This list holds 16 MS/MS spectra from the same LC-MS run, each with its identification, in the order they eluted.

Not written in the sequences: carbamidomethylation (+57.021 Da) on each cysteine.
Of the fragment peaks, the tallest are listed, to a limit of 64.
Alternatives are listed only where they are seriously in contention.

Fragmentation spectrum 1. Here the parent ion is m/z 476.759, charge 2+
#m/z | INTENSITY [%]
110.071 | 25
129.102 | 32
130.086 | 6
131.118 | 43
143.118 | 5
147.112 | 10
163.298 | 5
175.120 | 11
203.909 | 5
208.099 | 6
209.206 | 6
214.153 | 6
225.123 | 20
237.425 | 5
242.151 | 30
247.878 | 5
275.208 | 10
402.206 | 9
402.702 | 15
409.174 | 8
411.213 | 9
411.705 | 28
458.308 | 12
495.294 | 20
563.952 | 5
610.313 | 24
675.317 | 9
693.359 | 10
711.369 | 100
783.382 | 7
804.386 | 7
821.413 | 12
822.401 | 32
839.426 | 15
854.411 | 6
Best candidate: IQTDGYKK
Match probability: 99%
Close rivals: none
Fragment matches: 711.369 [y6]; 129.102 [y1-H2O]; 822.401 [y7-NH3]; 242.151 [b2]; 411.705 [y7-NH3(2+)]; 610.313 [y5]; 225.123 [b2-NH3]; 495.294 [y4]; 839.426 [y7]; 821.413 [y7-H2O]; 147.112 [y1]; 275.208 [y2]; 693.359 [y6-H2O]; 411.213 [y7-H2O(2+)]; 130.086 [y1-NH3]; 214.153 [a2]

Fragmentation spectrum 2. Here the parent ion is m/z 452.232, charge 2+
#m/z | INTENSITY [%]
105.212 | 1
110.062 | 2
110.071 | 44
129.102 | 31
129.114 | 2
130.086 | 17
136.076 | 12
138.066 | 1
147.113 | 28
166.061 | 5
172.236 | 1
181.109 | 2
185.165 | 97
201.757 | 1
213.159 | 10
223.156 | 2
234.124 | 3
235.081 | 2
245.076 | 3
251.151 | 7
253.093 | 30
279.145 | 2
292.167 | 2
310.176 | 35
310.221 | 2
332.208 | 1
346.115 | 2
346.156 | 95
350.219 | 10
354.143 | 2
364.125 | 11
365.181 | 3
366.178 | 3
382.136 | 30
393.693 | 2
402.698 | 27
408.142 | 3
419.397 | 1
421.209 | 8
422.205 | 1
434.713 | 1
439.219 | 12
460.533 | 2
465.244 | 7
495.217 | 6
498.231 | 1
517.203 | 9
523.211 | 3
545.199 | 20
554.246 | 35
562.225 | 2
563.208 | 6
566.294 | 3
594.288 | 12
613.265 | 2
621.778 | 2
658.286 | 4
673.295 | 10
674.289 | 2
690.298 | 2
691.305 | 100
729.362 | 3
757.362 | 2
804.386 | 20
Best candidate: VIHDEYK
Match probability: 99%
Close rivals: none
Fragment matches: 691.305 [y5]; 185.165 [a2]; 346.156 [y5(2+)]; 110.071 [immonium H]; 310.176 [y2]; 554.246 [y4]; 129.102 [y1-H2O]; 382.136 [internal HDE]; 253.093 [internal HD]; 147.113 [y1]; 402.698 [y6(2+)]; 545.199 [internal HDEY]; 804.386 [y6]; 130.086 [y1-NH3]; 594.288 [b5]; 439.219 [y3]; 136.076 [immonium Y]; 364.125 [internal HDE-H2O]; 673.295 [y5-H2O]; 213.159 [b2]; 350.219 [b3]; 421.209 [y3-H2O]; 251.151 [internal IH]; 465.244 [b4]; 495.217 [internal IHDE]; 245.076 [internal DE]; 566.294 [a5]; 366.178 [internal IHD]; 408.142 [internal DEY]; 292.167 [y2-H2O]; 223.156 [internal IH-CO]; 393.693 [y6-H2O(2+)]; 332.208 [b3-H2O]

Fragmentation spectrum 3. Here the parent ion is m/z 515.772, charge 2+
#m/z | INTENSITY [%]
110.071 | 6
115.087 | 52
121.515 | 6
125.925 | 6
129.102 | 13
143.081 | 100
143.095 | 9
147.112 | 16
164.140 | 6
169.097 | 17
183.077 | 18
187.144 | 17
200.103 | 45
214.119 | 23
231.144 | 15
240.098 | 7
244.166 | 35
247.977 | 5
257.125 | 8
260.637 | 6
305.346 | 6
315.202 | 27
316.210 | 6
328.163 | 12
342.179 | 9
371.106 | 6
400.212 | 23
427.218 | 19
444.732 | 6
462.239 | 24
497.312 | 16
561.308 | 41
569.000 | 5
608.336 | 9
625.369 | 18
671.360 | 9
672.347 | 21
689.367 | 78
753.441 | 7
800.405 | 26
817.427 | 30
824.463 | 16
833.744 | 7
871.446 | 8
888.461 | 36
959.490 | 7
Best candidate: AAAQQVM(+15.99)APK
Match probability: 99%
Close rivals: none
Fragment matches: 143.081 [b2]; 689.367 [y6]; 115.087 [a2]; 200.103 [internal AQ]; 561.308 [y5]; 888.461 [y8]; 244.166 [y2]; 817.427 [y7]; 315.202 [y3]; 800.405 [y7-NH3]; 462.239 [y4]; 214.119 [b3]; 672.347 [y6-NH3]; 625.369 [y6-CH4SO]; 169.097 [internal AP]; 824.463 [y8-CH4SO]; 147.112 [y1]; 497.312 [y5-CH4SO]; 129.102 [y1-H2O]; 328.163 [internal AQQ]; 342.179 [b4]; 871.446 [y8-NH3]; 257.125 [internal QQ]; 959.490 [y9]; 444.732 [y8(2+)]

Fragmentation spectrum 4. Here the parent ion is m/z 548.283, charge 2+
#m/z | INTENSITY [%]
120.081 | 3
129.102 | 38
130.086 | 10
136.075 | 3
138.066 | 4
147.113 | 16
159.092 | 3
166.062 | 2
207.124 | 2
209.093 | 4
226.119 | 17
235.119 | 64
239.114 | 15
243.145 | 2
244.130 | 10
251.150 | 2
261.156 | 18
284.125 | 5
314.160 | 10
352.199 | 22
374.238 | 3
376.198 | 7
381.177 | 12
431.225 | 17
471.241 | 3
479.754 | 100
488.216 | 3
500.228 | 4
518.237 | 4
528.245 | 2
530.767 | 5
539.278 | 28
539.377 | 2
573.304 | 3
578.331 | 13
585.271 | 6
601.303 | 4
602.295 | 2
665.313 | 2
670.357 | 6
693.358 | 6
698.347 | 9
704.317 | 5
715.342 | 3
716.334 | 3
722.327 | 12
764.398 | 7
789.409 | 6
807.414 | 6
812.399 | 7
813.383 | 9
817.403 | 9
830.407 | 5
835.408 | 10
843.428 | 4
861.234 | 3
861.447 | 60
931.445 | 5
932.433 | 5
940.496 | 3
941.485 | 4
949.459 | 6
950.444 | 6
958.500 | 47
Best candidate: HPPADFGLNK
Match probability: 99%
Close rivals: none
Fragment matches: 479.754 [y9(2+)]; 235.119 [b2]; 861.447 [y8]; 958.500 [y9]; 129.102 [y1-H2O]; 539.278 [prec-H2O(2+)]; 261.156 [y2]; 431.225 [y8(2+)]; 147.113 [y1]; 578.331 [y5]; 722.327 [b7]; 381.177 [internal PPAD]; 244.130 [y2-NH3]; 314.160 [b3-H2O]; 835.408 [b8]; 130.086 [y1-NH3]; 817.403 [b8-H2O]; 764.398 [y7]; 807.414 [a8]; 693.358 [y6]; 949.459 [b9]; 585.271 [internal PPADFG]; 931.445 [b9-H2O]; 704.317 [b7-H2O]; 932.433 [b9-NH3]; 284.125 [internal PAD]; 500.228 [b5-H2O]; 518.237 [b5]; 601.303 [internal PADFGL]; 940.496 [y9-H2O]; 471.241 [y9-NH3(2+)]; 120.081 [immonium F]; 374.238 [y3]; 488.216 [internal PADFG]; 243.145 [y2-H2O]; 207.124 [a2]; 528.245 [internal PPADF]

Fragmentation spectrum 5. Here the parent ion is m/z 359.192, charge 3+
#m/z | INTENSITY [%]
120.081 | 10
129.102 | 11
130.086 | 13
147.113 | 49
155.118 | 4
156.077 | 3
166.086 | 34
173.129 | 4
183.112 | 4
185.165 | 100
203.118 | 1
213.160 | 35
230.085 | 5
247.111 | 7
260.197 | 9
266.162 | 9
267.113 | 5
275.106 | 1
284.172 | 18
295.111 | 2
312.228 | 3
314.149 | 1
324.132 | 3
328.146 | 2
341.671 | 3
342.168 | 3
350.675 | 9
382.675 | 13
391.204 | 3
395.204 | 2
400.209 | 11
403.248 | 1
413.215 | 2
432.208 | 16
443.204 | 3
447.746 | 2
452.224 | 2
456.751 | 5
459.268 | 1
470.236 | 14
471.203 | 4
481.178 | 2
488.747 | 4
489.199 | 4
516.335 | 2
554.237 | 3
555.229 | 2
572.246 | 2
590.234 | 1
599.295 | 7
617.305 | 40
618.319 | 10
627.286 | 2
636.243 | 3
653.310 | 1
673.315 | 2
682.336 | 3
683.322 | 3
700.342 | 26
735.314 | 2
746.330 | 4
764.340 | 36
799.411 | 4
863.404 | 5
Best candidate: VLVM(+15.99)FGEHK
Match probability: 99%
Close rivals: none
Fragment matches: 185.165 [a2]; 147.113 [y1]; 617.305 [y5]; 764.340 [y6]; 213.160 [b2]; 700.342 [y6-CH4SO]; 284.172 [y2]; 432.208 [y7(2+)]; 470.236 [y4]; 130.086 [y1-NH3]; 382.675 [y6(2+)]; 400.209 [y7-CH4SO(2+)]; 129.102 [y1-H2O]; 120.081 [immonium F]; 350.675 [y6-CH4SO(2+)]; 266.162 [y2-H2O]; 247.111 [internal VM(+15.99)]; 599.295 [y5-H2O]; 863.404 [y7]; 456.751 [y8-CH4SO(2+)]; 799.411 [y7-CH4SO]; 471.203 [internal FGEH]; 746.330 [y6-H2O]; 488.747 [y8(2+)]; 324.132 [internal GEH]; 312.228 [b3]; 452.224 [y4-H2O]; 395.204 [y3-H2O]; 295.111 [internal M(+15.99)F]; 481.178 [internal M(+15.99)FGE]; 413.215 [y3]; 459.268 [b4]

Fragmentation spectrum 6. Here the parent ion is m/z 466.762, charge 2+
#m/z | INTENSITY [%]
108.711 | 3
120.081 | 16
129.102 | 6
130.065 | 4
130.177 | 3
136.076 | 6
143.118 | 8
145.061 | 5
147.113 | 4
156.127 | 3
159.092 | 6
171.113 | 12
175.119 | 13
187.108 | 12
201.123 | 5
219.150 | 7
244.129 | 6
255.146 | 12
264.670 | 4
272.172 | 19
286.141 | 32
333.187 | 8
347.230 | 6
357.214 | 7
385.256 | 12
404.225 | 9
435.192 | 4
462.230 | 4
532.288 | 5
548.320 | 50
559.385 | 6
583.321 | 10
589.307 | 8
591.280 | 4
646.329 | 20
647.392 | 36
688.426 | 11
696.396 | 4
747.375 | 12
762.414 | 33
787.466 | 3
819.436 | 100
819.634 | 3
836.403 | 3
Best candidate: IGDVYIPR
Match probability: 99%
Close rivals: none
Fragment matches: 819.436 [y7]; 548.320 [y4]; 647.392 [y5]; 762.414 [y6]; 286.141 [b3]; 272.172 [y2]; 175.119 [y1]; 255.146 [y2-NH3]; 385.256 [y3]; 171.113 [b2]; 143.118 [a2]; 136.076 [immonium Y]

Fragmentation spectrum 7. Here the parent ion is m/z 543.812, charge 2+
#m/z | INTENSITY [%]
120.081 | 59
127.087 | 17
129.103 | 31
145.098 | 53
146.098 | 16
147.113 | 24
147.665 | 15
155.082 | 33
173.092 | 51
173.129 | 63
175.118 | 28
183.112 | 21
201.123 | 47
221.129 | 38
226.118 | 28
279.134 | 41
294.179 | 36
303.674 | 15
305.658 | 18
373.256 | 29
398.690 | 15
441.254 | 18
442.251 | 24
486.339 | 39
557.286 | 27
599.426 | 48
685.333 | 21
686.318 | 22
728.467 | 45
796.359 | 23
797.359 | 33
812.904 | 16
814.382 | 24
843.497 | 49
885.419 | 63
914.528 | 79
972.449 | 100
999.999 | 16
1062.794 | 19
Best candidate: ATADELLVVR
Match probability: 99%
Close rivals: none
Fragment matches: 914.528 [y8]; 145.098 [a2]; 173.092 [b2]; 843.497 [y7]; 599.426 [y5]; 728.467 [y6]; 486.339 [y4]; 155.082 [b2-H2O]; 373.256 [y3]; 226.118 [b3-H2O]; 175.118 [y1]

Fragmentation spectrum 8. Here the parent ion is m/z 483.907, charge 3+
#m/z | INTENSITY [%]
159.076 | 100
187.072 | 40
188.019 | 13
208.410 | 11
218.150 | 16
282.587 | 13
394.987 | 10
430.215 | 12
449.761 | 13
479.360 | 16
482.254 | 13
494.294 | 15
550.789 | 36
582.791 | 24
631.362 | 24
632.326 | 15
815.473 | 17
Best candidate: DAVSDM(+15.99)ALHYLAK
Match probability: 99%
Close rivals: none
Fragment matches: 159.076 [a2]; 187.072 [b2]; 550.789 [y10-CH4SO(2+)]; 631.362 [y5]; 582.791 [y10(2+)]; 815.473 [y7]; 218.150 [y2]; 632.326 [y11(2+)]; 494.294 [y4]

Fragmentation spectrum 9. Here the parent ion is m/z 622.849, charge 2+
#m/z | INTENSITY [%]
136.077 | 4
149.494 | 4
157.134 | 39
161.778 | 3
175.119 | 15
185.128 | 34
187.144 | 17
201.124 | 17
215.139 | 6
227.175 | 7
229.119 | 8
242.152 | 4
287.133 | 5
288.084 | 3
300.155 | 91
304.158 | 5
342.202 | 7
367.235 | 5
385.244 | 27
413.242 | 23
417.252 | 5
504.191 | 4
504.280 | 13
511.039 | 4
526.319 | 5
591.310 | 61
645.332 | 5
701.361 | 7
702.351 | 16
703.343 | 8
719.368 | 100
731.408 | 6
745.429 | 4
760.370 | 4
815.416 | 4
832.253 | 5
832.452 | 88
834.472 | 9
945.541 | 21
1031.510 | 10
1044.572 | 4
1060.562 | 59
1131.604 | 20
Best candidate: LADLLQSSLER
Match probability: 99%
Close rivals: none
Fragment matches: 719.368 [y6]; 300.155 [b3]; 832.452 [y7]; 591.310 [y5]; 1060.562 [y9]; 157.134 [a2]; 185.128 [b2]; 385.244 [a4]; 413.242 [b4]; 945.541 [y8]; 1131.604 [y10]; 201.124 [internal SL]; 702.351 [y6-NH3]; 175.119 [y1]; 504.280 [y4]; 229.119 [internal DL]; 701.361 [y6-H2O]; 227.175 [internal LL]; 342.202 [internal DLL]; 526.319 [b5]; 287.133 [y2-NH3]; 417.252 [y3]; 304.158 [y2]; 815.416 [y7-NH3]; 242.152 [internal LQ]

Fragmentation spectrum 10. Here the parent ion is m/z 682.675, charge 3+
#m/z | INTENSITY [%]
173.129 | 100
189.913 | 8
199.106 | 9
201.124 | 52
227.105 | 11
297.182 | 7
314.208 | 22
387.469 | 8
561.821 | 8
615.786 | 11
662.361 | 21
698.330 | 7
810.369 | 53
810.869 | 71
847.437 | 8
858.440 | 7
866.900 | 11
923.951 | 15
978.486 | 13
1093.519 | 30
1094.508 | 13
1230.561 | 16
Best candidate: TVLLPEYHDMANPYQVR
Match probability: 99%
Close rivals: none
Fragment matches: 173.129 [a2]; 810.869 [y13(2+)+i]; 810.369 [y13(2+)]; 201.124 [b2]; 1093.519 [y9]; 314.208 [b3]; 662.361 [y5]; 1230.561 [y10]; 978.486 [y8]; 615.786 [y10(2+)]; 227.105 [internal PE]; 866.900 [y14(2+)]; 199.106 [internal PE-CO]; 847.437 [y7]

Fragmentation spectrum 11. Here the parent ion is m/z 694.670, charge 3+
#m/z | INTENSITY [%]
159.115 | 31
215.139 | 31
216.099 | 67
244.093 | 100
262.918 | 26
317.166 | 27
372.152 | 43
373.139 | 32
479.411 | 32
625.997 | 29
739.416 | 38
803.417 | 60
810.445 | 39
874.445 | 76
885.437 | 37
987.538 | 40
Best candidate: NEQFFSVDQLASAM(+15.99)HTLK
Match probability: 90%
Close rivals: none
Fragment matches: 244.093 [b2]; 874.445 [y8]; 216.099 [a2]; 803.417 [y7]; 372.152 [b3]; 987.538 [y9]; 810.445 [y8-CH4SO]; 215.139 [internal TL]

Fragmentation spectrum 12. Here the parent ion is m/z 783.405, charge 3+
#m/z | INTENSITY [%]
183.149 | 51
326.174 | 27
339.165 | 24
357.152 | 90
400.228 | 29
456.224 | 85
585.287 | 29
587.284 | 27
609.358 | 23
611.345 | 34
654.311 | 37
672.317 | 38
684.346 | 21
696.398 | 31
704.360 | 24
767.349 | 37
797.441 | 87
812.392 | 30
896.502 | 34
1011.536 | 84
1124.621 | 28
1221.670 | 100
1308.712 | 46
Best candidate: NNQVPTGTVESPIDVTSTYVVK
Match probability: 99%
Close rivals: none
Fragment matches: 1221.670 [y11]; 357.152 [b3]; 797.441 [y7]; 456.224 [b4]; 1011.536 [y9]; 1308.712 [y12]; 654.311 [b6]; 611.345 [y11(2+)]; 896.502 [y8]; 696.398 [y6]; 812.392 [b8]; 585.287 [internal PTGTVE]; 1124.621 [y10]; 326.174 [internal PID]; 609.358 [y5]

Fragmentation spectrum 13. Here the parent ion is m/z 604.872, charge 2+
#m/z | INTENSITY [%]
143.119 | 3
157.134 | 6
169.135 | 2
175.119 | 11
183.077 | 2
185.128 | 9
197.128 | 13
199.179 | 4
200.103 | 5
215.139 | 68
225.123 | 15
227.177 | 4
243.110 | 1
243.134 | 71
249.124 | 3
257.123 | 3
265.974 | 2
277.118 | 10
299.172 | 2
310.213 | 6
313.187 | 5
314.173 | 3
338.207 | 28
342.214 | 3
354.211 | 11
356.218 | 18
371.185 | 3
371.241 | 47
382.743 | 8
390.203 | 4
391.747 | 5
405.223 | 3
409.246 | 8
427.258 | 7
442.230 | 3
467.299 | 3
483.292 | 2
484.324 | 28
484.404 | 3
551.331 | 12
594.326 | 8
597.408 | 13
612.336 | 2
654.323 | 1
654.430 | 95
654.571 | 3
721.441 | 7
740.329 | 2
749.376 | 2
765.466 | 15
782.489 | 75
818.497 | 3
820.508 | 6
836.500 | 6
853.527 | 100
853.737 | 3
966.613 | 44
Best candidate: ELLAQGLLPVR
Match probability: 99%
Close rivals: none
Fragment matches: 853.527 [y8]; 654.430 [y6]; 782.489 [y7]; 243.134 [b2]; 215.139 [a2]; 371.241 [y3]; 966.613 [y9]; 484.324 [y4]; 338.207 [b3-H2O]; 356.218 [b3]; 765.466 [y7-NH3]; 225.123 [b2-H2O]; 197.128 [internal PV]; 597.408 [y5]; 175.119 [y1]; 354.211 [y3-NH3]; 185.128 [internal LA]; 409.246 [b4-H2O]; 594.326 [b6-H2O]; 427.258 [b4]; 157.134 [internal LA-CO]; 310.213 [internal LPV]; 836.500 [y8-NH3]; 391.747 [y7(2+)]; 313.187 [internal LAQ]; 200.103 [internal AQ]; 227.177 [internal LL]; 199.179 [internal LL-CO]; 467.299 [y4-NH3]; 257.123 [internal AQG]; 612.336 [b6]; 299.172 [internal QGL]; 169.135 [internal PV-CO]

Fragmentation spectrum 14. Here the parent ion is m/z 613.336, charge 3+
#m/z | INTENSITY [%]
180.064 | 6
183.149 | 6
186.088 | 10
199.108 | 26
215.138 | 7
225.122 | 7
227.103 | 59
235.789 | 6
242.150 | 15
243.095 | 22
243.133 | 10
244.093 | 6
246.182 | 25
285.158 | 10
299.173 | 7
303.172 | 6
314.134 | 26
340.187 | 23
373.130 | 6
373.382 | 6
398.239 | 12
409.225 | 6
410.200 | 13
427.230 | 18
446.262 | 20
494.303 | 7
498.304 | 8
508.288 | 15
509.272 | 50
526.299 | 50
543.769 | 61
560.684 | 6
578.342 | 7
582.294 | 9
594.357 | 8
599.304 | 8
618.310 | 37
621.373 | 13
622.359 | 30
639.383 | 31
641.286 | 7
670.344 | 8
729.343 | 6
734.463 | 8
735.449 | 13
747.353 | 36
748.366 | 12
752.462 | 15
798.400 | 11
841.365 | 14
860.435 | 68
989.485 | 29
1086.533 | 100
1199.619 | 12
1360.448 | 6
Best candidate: QLANVILPELEGDAEVK
Match probability: 99%
Close rivals: none
Fragment matches: 1086.533 [y10]; 860.435 [y8]; 543.769 [y10(2+)]; 227.103 [internal PE]; 526.299 [b5]; 509.272 [b5-NH3]; 618.310 [y6]; 747.353 [y7]; 639.383 [b6]; 622.359 [b6-NH3]; 989.485 [y9]; 199.108 [internal PE-CO]; 246.182 [y2]; 340.187 [internal LPE]; 446.262 [y4]; 427.230 [b4]; 508.288 [b5-H2O]; 752.462 [b7]; 242.150 [b2]; 621.373 [b6-H2O]; 735.449 [b7-NH3]; 410.200 [b4-NH3]; 1199.619 [y11]; 398.239 [internal LANV]; 285.158 [internal ANV]; 243.133 [internal EL]; 186.088 [internal AN]; 734.463 [b7-H2O]; 498.304 [a5]; 215.138 [internal EL-CO]; 299.173 [internal LAN]; 225.122 [b2-NH3]; 729.343 [y7-H2O]; 409.225 [b4-H2O]; 244.093 [internal GDA]

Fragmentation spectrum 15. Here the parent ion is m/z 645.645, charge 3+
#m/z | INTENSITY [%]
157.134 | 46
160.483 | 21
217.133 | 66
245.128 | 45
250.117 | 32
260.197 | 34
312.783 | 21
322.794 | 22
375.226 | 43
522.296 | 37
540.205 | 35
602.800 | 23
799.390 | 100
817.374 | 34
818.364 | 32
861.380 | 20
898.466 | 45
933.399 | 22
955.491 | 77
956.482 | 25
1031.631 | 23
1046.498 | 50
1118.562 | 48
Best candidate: IAQDLEM(+15.99)YGVNYFDIK
Match probability: 90%
Close rivals: none
Fragment matches: 799.390 [y6]; 955.491 [y8]; 1118.562 [y9]; 157.134 [a2]; 898.466 [y7]; 375.226 [y3]; 522.296 [y4]; 817.374 [b7]; 260.197 [y2]

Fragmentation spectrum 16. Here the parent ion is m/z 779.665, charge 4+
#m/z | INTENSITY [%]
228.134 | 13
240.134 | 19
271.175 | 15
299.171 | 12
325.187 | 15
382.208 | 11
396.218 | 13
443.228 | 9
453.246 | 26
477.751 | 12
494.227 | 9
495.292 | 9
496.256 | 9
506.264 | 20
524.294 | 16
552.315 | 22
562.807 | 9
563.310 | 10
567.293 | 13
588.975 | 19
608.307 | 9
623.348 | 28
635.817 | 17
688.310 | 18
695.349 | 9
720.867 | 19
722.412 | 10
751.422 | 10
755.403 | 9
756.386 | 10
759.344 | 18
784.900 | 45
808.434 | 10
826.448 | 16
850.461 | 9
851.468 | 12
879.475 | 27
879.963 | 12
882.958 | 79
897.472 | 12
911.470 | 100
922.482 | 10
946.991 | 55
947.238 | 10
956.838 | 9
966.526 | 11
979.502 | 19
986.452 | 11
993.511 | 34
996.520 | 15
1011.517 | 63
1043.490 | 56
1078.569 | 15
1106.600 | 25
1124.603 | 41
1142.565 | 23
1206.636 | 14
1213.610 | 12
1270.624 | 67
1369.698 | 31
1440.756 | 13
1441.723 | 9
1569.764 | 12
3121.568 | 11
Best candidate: GTVGGAAAGALAGGLVAGPVGAAVGAVGGGIAGHEM(+15.99)AK
Match probability: 99%
Close rivals: none
Fragment matches: 911.470 [y21(2+)]; 882.958 [y20(2+)]; 1270.624 [y14]; 1011.517 [b14]; 1043.490 [y11]; 946.991 [y22(2+)]; 784.900 [y18(2+)]; 1124.603 [b15]; 993.511 [b14-H2O]; 1369.698 [y15]; 879.475 [b12-H2O]; 1106.600 [b15-H2O]; 1142.565 [y12]; 979.502 [y11-CH4SO]; 588.975 [y20(3+)]; 240.134 [b3-H2O]; 720.867 [y16(2+)]; 759.344 [y7]; 688.310 [y6]; 635.817 [y14(2+)]; 826.448 [b11]; 325.187 [internal VAGP]; 1078.569 [y12-CH4SO]; 996.520 [y23(2+)]; 1440.756 [b36-H2O(2+)]; 228.134 [internal GGL]; 567.293 [b8-H2O]; 1213.610 [y13]; 299.171 [internal LAGG]; 897.472 [b12]; 756.386 [y17(2+)]; 922.482 [y10-CH4SO]; 808.434 [b11-H2O]; 695.349 [b10-H2O]; 496.256 [b7-H2O]; 494.227 [y4]; 495.292 [internal PVGAAV]; 443.228 [b6]

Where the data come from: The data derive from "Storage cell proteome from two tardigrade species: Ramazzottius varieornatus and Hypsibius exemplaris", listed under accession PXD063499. Species in the dataset: Ramazzottius varieornatus and Hypsibius exemplaris. Storage cells from 100 starved adults per replicate isolated in HBSS, filtered (35 µm), processed with iST kit (lysis, trypsin digestion); nanoLC C18 120 min gradient, Orbitrap Exploris 480 with FAIMS (CV -45/-60), DDA HCD. Sample details: material: storage cells; treatment: starved 48 h. Protein digestion was performed with trypsin. Note that the data were acquired on Orbitrap Exploris 480 with HCD fragmentation.